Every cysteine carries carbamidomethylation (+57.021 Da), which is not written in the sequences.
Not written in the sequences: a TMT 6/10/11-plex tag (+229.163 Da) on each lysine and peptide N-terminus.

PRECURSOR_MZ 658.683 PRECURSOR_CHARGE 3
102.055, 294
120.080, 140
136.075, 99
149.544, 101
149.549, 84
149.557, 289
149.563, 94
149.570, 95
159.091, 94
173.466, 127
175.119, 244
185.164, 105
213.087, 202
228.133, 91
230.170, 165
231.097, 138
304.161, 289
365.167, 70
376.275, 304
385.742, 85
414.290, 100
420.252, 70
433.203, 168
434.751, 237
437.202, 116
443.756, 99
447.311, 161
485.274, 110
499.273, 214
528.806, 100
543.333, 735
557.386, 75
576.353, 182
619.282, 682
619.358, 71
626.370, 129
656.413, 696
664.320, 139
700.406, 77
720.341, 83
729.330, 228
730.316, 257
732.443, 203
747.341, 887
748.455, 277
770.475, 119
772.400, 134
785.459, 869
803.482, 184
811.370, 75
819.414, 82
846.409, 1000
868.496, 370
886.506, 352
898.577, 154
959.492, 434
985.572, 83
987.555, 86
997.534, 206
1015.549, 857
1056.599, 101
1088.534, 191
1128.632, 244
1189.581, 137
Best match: IAELETELVQWEER
Certainty: 0.99
Close rivals: none
PTMs: only the fixed ones | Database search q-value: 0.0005 | From protein: Putative kinesin family protein (CTHT_0004430, G0RZW3) | Residues: 1281-1294 | Species: Chaetomium thermophilum | Measured neutral mass: 1973.027 Da | Residues whose order the peaks leave open: I1-A2
Annotated peaks:
102.055, 294 <E immonium>
120.080, 140 <?>
136.075, 99 <?>
149.544, 101 <?>
149.549, 84 <?>
149.557, 289 <?>
149.563, 94 <?>
149.570, 95 <?>
159.091, 94 <W immonium>
173.466, 127 <?>
175.119, 244 <y(1)>
185.164, 105 <?>
213.087, 202 <internal-ET-H2O>
228.133, 91 <internal-VQ>
230.170, 165 <whole tag>
231.097, 138 <internal-ET>
304.161, 289 <y(2)>
365.167, 70 <y(5)-H2O(2+)>
376.275, 304 <?>
385.742, 85 <?>
414.290, 100 <b(2)>
420.252, 70 <?>
433.203, 168 <y(3)>
434.751, 237 <?>
437.202, 116 <?>
443.756, 99 <?>
447.311, 161 <?>
485.274, 110 <?>
499.273, 214 <?>
528.806, 100 <?>
543.333, 735 <b(3)>
557.386, 75 <?>
576.353, 182 <?>
619.282, 682 <y(4)>
619.358, 71 <?>
626.370, 129 <?>
656.413, 696 <b(4)>
664.320, 139 <?>
700.406, 77 <?>
720.341, 83 <?>
729.330, 228 <y(5)-H2O>
730.316, 257 <y(5)-NH3>
732.443, 203 <?>
747.341, 887 <y(5)>
748.455, 277 <?>
770.475, 119 <?>
772.400, 134 <?>
785.459, 869 <b(5)>
803.482, 184 <?>
811.370, 75 <?>
819.414, 82 <?>
846.409, 1000 <y(6)>
868.496, 370 <b(6)-H2O>
886.506, 352 <b(6)>
898.577, 154 <?>
959.492, 434 <y(7)>
985.572, 83 <?>
987.555, 86 <a(7)>
997.534, 206 <b(7)-H2O>
1015.549, 857 <b(7)>
1056.599, 101 <?>
1088.534, 191 <y(8)>
1128.632, 244 <b(8)>
1189.581, 137 <y(9)>

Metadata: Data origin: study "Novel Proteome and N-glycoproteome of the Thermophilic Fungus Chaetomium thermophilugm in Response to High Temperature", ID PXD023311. The material is from Thermochaetoides thermophila. Sample details: strain: CGMCC 3.17990; material: mycelium; medium: CCM medium; time: 3 days growth; temperature: 30, 50 and 55 °C mixed in one TMT set; fraction: 5. The digest was prepared with trypsin. Instrument and fragmentation method: Q Exactive Plus, HCD.